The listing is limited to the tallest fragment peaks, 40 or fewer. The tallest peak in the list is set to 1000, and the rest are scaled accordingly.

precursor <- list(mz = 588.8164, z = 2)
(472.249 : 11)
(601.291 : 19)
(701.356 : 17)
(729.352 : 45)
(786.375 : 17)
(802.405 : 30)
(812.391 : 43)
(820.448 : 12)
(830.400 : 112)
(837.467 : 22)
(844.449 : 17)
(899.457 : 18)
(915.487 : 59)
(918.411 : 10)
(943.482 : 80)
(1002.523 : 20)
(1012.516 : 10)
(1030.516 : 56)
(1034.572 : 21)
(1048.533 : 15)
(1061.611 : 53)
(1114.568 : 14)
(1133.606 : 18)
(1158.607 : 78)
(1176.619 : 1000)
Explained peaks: 472.249 is b4; 601.291 is b5; 701.356 is a6; 729.352 is b6; 802.405 is a7; 812.391 is b7-H2O; 830.400 is b7; 844.449 is y7-NH3; 915.487 is a8; 943.482 is b8; 1002.523 is a9; 1012.516 is b9-H2O; 1030.516 is b9; 1176.619 is prec
Possible sequences:
* DSLREQTLSK (99%)
Backbone bonds with an ion: 6 of 9 | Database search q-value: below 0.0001 | Organism: Mus musculus | Neutral mass: 1175.618 Da

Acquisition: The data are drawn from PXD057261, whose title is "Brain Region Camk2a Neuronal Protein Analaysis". The sample was sourced from Mus musculus. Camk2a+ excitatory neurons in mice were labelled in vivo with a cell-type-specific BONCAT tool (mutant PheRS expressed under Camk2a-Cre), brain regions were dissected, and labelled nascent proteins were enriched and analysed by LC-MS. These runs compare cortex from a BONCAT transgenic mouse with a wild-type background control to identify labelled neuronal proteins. Recorded for this sample: extract: BONCAT-labelled protein enrichment (DBCO beads). For digestion, trypsin was used. The mass spectrometer used for acquisition was timsTOF Pro.